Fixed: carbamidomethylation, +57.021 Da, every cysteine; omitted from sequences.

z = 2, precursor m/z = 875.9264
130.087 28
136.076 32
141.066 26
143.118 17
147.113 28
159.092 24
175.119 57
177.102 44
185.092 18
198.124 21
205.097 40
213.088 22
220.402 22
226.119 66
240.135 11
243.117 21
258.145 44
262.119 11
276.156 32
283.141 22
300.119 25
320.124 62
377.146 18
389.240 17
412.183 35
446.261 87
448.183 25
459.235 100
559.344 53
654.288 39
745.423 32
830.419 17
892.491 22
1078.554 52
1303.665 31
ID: AGFGDPQGEFWLGLEK
Probability correct: 99%
Monoisotopic mass: 1749.8362 Da | Precursor mass error: +1.1 ppm | Matched intensity: 52% | Backbone bonds with an ion: 9 of 15 | Protein: Angiopoietin like 4 (ANGPTL4, A0A3Q2KIT2) | Protein's organism: Equus caballus | Order not shown by the fragments: A1-D5, P6-Q7, G8-E9
Assigned peaks: {"130.087": "y1-NH3", "147.113": "y1", "159.092": "immonium W", "258.145": "y2-H2O", "262.119": "internal-GFG", "276.156": "y2", "283.141": "internal-PQG", "320.124": "internal-FGD", "377.146": "internal-GFGD", "389.240": "y3", "412.183": "internal-PQGE", "446.261": "y4", "448.183": "b5", "559.344": "y5", "745.423": "y6", "892.491": "y7", "1078.554": "y9", "1303.665": "y11"}

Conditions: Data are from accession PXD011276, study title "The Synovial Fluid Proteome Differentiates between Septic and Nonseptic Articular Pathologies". Taxonomy: Equus caballus. The sample: material: synovial fluid; health: healthy; collection: post mortem, abattoir; extract: ProteoMiner low-abundance protein enrichment, on-bead tryptic digest. Proteins were digested with trypsin. The peptides were measured on Q Exactive.